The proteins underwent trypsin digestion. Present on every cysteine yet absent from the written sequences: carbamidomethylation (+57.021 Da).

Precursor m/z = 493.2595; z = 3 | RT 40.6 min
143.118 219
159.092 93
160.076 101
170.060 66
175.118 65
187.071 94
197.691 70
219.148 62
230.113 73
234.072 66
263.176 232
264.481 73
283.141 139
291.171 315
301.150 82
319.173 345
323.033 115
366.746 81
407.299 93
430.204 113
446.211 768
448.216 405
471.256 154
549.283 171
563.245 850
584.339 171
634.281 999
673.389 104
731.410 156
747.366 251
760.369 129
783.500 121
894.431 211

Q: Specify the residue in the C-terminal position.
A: R = arginine.

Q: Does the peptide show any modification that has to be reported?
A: Nope.

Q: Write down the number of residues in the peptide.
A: Length: 14 residues.

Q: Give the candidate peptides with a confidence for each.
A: {"AVQTALFLADESGR": "99%"}

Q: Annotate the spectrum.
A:
143.118 a2
175.118 y1
187.071 int AD
230.113 int QT
283.141 int QTA-H2O
301.150 int QTA
319.173 y3
430.204 y4-H2O
448.216 y4
471.256 b5
563.245 y5
584.339 b6
634.281 y6
731.410 b7
747.366 y7
894.431 y8

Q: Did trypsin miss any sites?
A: Missed sites: 0.

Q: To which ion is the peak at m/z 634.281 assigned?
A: That peak, m/z 634.281, is y6: the last 6 residues (ADESGR), charge 1+.

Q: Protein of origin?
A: Protein OXIDATIVE STRESS 3 LIKE 6 (O3L6, Q945P6), residues 29 to 42; the same sequence is also encoded elsewhere (other genes: 2).

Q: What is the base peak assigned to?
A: mz=634.281; ion=y6; description=the last 6 residues (ADESGR), charge 1+